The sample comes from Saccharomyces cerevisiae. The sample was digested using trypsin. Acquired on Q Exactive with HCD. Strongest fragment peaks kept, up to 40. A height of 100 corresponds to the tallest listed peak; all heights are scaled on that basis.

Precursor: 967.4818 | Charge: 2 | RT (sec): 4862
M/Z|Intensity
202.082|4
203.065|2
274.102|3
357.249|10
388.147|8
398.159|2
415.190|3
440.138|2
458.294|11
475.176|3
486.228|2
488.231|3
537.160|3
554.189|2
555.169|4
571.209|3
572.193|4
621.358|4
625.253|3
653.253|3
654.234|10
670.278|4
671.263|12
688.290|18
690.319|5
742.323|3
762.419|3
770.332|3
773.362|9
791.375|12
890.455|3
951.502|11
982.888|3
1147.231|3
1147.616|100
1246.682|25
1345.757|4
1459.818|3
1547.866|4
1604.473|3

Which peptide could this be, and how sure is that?
SDANSNVVPVGC(+57.02)LYTPLK [0.99]

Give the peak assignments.
202.082 (int(NS)) | 203.065 (b2) | 274.102 (b3) | 357.249 (y3) | 388.147 (b4) | 415.190 (int(NSNV)) | 458.294 (y4) | 475.176 (b5) | 571.209 (b6-H2O) | 572.193 (b6-NH3) | 621.358 (y5) | 670.278 (b7-H2O) | 671.263 (b7-NH3) | 688.290 (b7) | 770.332 (b8-NH3) | 951.502 (y8) | 1147.616 (y10) | 1246.682 (y11) | 1345.757 (y12)